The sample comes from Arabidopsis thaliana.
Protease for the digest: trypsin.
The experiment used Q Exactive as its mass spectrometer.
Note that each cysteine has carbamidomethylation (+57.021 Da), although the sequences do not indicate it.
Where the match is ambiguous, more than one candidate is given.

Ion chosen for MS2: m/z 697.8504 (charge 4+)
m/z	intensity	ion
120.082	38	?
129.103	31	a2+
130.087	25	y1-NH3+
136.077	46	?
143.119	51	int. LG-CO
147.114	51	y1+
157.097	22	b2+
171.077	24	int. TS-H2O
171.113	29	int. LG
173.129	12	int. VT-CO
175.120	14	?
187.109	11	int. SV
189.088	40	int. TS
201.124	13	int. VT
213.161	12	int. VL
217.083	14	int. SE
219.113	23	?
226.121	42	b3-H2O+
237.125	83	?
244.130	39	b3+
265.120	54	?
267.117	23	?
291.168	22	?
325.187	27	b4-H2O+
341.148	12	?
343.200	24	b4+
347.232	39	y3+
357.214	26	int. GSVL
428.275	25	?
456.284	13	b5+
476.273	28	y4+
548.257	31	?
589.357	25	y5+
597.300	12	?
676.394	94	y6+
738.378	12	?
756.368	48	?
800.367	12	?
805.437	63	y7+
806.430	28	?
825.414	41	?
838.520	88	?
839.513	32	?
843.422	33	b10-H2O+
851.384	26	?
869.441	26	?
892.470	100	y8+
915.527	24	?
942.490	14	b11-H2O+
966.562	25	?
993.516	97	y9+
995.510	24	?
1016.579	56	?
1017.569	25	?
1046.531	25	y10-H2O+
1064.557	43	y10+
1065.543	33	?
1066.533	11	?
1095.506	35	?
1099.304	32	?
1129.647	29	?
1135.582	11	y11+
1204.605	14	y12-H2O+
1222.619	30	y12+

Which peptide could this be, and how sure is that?
* VGSVLGSSSSVTSTTSESAATSESIESLK (secure, 99%)